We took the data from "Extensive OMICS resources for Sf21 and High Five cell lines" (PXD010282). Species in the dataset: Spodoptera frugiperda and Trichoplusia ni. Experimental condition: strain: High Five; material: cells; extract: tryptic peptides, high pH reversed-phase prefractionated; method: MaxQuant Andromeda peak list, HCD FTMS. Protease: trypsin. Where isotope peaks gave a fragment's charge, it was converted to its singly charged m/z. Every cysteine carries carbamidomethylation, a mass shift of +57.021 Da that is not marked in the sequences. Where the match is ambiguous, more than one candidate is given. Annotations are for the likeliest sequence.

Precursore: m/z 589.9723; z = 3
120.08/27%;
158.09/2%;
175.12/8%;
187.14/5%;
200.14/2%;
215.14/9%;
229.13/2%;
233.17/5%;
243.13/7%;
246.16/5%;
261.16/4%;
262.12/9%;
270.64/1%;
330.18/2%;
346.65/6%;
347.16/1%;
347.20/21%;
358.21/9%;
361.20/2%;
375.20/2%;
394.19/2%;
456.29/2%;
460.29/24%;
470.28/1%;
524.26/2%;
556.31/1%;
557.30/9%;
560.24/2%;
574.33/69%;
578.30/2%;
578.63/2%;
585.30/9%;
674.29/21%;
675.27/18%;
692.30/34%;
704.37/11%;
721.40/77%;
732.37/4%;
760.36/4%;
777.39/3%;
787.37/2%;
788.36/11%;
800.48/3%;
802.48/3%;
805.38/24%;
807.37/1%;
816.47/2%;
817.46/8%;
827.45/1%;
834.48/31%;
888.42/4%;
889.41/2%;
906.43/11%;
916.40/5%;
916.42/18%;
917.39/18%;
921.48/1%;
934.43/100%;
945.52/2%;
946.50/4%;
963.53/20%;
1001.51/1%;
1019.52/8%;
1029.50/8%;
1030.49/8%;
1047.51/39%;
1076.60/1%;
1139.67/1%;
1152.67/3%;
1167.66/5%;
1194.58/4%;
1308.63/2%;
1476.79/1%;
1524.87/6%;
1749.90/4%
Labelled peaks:
y1	175.12
y2	246.16
y3	347.20
y4	460.29
y5	574.33
y6	721.40
y6(2+)	361.20
y7	834.48
y8	963.53
y9	1076.60
y12	1476.79
b5	692.30
b5(2+)	346.65
b6	805.38
b7	934.43
b8	1047.51
b8(2+)	524.26
b9	1194.58
b10	1308.63
y1-17	158.09
y2-17	229.13
y3-17	330.18
y5-17	557.30
y6-17	704.37
y7-17	817.46
y8-18	945.52
y8-17	946.50
b4-17	560.24
b5-18	674.29
b5-17	675.27
b6-18	787.37
b6-17	788.36
b6-18(2+)	394.19
b7-18	916.42
b7-17	917.39
b8-18	1029.50
b8-17	1030.49
a6	777.39
a7	906.43
a8	1019.52
int LT-28	187.14
int LT	215.14
int LF-28	233.17
int IE	243.13
int LF	261.16
int FN	262.12
int LFN	375.20
immonium F	120.08
Candidate: QYREDIELFNLTAR (99%)
Modified residues: none; Molecular formula: C78H122N22O25; Theoretical neutral mass: 1766.8951 Da; Matched intensity: 90%; Bonds covered: 10 of 13; Species: Trichoplusia ni; Measured neutral mass: 1766.895 Da